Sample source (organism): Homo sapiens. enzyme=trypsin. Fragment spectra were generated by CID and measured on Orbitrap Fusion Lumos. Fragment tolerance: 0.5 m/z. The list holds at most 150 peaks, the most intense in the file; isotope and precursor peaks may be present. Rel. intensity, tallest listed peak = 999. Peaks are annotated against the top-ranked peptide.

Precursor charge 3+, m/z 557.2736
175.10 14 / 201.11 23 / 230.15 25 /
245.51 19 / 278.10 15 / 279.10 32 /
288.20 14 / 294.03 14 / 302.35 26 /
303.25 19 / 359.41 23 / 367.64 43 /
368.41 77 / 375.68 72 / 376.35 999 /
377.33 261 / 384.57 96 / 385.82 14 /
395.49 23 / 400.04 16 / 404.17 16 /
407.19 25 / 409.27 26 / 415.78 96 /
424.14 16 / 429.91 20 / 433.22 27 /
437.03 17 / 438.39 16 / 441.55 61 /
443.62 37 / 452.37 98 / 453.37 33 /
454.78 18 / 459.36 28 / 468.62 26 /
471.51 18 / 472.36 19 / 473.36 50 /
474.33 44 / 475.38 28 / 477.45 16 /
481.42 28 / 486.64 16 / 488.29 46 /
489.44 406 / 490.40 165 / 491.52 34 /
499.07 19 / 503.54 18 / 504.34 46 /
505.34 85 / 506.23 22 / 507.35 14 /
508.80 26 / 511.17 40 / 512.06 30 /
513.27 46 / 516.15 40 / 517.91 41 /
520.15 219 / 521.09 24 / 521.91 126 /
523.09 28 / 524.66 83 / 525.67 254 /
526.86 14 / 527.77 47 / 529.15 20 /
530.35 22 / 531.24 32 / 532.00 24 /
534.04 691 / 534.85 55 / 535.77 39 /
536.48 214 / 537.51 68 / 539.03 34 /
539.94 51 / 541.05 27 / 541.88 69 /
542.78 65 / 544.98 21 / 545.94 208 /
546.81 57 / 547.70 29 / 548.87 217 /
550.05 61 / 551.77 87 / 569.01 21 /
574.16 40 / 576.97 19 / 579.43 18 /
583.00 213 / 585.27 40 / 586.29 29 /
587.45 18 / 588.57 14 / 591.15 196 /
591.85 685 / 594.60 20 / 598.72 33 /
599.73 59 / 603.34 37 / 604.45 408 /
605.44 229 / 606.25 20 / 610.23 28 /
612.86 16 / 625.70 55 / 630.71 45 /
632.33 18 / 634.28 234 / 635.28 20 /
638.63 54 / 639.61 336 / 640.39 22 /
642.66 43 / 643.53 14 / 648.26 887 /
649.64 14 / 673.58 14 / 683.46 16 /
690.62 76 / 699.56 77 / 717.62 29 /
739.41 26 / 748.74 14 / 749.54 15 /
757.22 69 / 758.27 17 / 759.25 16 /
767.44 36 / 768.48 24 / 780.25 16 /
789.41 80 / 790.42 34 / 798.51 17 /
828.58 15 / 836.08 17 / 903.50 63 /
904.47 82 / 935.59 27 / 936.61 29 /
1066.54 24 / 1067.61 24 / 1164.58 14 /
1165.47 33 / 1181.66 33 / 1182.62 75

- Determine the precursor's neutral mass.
  1668.799 Da, which is the difference m/z − 1.00728 multiplied by 3.

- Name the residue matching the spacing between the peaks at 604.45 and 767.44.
  With a residue mass of 163.06, tyrosine (Y) matches the gap of 162.99.

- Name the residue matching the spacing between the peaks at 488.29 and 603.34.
  The peaks are 115.05 apart, matching aspartate (D) with residue mass 115.03.

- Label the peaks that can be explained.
  376.35 y1, 377.33 y1 M+1, 384.57 y4^2, 452.37 b8^2, 488.29 b4, 489.44 y2, 490.40 y2 M+1, 534.04 b9^2, 591.15 b10^2, 603.34 b5, 604.45 y3, 648.26 b11^2, 767.44 y4, 789.41 b7, 790.42 b7 M+1, 903.50 b8, 1066.54 b9, 1067.61 y7, 1181.66 b10, 1182.62 y8

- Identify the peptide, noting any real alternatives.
  MRAEDGENYDIK[TMT6plex]
Match confidence: 99%

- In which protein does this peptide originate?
  Tubulin-specific chaperone A (TBCA, O75347), residues 40 to 51.

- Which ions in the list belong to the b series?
  b4, b5, b7, b8, b9, b10 and b11.

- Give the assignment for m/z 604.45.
  The signal at m/z 604.45 is annotated y3: the last 3 residues (DIK), charge 1+.

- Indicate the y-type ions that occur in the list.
  y1, y2, y3, y4, y7 and y8.